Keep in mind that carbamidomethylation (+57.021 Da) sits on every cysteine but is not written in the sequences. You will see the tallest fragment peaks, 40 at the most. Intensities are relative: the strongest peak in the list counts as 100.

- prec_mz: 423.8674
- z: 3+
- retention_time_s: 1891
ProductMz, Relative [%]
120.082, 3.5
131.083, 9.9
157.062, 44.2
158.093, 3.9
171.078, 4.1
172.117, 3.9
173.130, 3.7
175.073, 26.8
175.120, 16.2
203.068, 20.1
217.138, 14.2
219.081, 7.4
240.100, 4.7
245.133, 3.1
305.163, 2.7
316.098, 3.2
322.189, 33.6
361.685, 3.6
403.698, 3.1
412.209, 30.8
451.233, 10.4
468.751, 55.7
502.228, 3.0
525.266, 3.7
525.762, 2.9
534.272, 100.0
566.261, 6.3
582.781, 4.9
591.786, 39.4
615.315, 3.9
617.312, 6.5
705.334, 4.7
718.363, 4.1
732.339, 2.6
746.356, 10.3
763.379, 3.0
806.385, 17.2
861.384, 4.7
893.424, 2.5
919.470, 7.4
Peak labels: 175.120 y_1 +R | 322.189 y_2 +F | 451.233 y_3 +E | 566.261 y_4 +D | 361.685 y_5++ +R | 412.209 y_6++ +T | 468.751 y_7++ +L | 534.272 y_8++ +M | 591.786 y_9++ +D | 203.068 b_2 +SD | 158.093 y_1-NH3 | 305.163 y_2-NH3 | 705.334 y_5-NH3 | 806.385 y_6-NH3 | 403.698 y_6-NH3++ | 919.470 y_7-NH3 | 525.266 y_8-H2O++ | 525.762 y_8-NH3++ | 582.781 y_9-H2O++ | 316.098 b_3-H2O | 175.073 a_2 | 217.138 internal ML-CO | 245.133 internal ML | 502.228 internal TRDE | 120.082 imm(F)
Interpretation: SDMLTRDEFR
Certainty: 99%
Other contenders: none
Modified residues: none
Calculated mass: 1268.5819 Da
Precursor mass error: -1.2 ppm
Measured neutral mass: 1268.580 Da

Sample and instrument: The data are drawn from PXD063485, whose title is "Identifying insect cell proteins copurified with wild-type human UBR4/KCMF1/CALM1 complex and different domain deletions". The sample analysed here came from Trichoplusia ni. Experimental condition: strain: High Five cells; material: purified recombinant human UBR4/KCMF1/CALM1 complex with copurified insect proteins; extract: HisTrap affinity and size-exclusion purification. The protein sample was treated with trypsin for digestion. The measurements used Orbitrap Exploris 480 as the mass spectrometer and HCD for fragmentation.